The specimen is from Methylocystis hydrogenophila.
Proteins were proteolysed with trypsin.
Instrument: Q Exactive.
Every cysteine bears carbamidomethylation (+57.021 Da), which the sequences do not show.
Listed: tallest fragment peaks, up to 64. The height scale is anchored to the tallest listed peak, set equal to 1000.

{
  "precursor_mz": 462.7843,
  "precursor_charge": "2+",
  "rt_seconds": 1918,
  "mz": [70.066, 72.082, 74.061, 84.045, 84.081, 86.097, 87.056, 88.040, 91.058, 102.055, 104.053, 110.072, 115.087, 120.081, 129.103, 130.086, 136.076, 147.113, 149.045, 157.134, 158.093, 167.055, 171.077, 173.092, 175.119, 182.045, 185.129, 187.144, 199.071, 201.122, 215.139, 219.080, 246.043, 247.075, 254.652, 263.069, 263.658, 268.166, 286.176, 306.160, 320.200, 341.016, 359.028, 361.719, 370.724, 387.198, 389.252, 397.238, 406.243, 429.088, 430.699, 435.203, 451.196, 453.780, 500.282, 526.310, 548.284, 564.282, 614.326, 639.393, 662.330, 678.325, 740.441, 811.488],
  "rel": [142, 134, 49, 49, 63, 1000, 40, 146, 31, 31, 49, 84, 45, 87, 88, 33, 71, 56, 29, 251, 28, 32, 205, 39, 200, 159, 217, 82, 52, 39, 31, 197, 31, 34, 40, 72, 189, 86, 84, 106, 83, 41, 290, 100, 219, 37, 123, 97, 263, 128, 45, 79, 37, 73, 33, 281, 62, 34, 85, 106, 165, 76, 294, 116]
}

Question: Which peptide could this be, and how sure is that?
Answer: IATLHTLR, probability 99%

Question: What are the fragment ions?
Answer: 86.10 immonium L/I, 740.44 y(6), 526.31 y(4), 406.24 y(7)++, 157.13 a(2), 370.72 y(6)++, 185.13 b(2), 175.12 y(1), 263.66 y(4)++, 389.25 y(3), 639.39 y(5), 361.72 y(6)-H2O++, 397.24 y(7)-H2O++, 268.17 b(3)-H2O, 110.07 immonium H, 286.18 b(3), 320.20 y(5)++, 187.14 internal-TL-CO, 453.78 precursor-H2O++, 74.06 immonium T, 254.65 y(4)-H2O++, 173.09 internal-AT, 215.14 internal-TL, 158.09 y(1)-NH3

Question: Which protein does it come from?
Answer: Methionine synthase (metH, A0ABX6EIT0, Methylocystis rosea), residues 1029 to 1036 (other genes whose proteins hold it: 1).

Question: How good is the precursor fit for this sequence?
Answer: The theoretical value, m/z 462.7849, yields a relative error of -1.3 ppm.